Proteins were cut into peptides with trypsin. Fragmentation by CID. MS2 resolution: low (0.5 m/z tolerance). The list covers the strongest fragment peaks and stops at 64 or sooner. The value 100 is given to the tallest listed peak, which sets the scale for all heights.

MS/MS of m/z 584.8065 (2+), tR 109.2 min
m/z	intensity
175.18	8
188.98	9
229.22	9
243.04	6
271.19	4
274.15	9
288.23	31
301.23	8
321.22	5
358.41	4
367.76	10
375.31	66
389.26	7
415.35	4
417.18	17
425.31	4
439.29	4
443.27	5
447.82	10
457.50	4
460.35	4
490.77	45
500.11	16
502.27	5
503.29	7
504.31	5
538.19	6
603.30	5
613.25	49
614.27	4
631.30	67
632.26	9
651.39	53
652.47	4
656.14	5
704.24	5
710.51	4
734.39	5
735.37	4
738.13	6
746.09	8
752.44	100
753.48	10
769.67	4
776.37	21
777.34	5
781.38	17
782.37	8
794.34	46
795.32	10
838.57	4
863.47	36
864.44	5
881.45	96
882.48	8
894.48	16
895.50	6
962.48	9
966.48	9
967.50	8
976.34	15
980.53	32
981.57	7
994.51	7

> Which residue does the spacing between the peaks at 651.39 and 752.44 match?
The gap equals 101.05 and corresponds to threonine (T), which has a residue mass of 101.05.

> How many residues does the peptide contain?
Length: 10 residues.

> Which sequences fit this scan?
GMVETLYSIR
Reliability: very high

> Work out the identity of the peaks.
175.18 y1
288.23 y2
375.31 y3
538.19 y4
651.39 y5
752.44 y6
881.45 y7
980.53 y8
490.77 y8^2+
188.98 b2
417.18 b4
631.30 b6
794.34 b7
994.51 b9
271.19 y2-17
734.39 y6-18
367.76 y6-18^2+
962.48 y8-18
613.25 b6-18
776.37 b7-18
389.26 a4
603.30 a6
966.48 a9
863.47 b8-18 or y7-18
614.27 b6-18 isotope
632.26 b6 isotope
652.47 y5 isotope
753.48 y6 isotope
777.34 b7-18 isotope
795.32 b7 isotope
882.48 y7 isotope
981.57 y8 isotope

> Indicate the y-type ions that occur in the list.
y1, y2, y3, y4, y5, y6, y7 and y8.

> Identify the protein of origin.
Delta-aminolevulinic acid dehydratase (B9G79_02255, A0A1Z3N4R8, Bdellovibrio bacteriovorus), residues 295 to 304.

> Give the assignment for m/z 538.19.
m/z 538.19 is assigned as y4, that is, the last 4 residues (YSIR), charge 1+.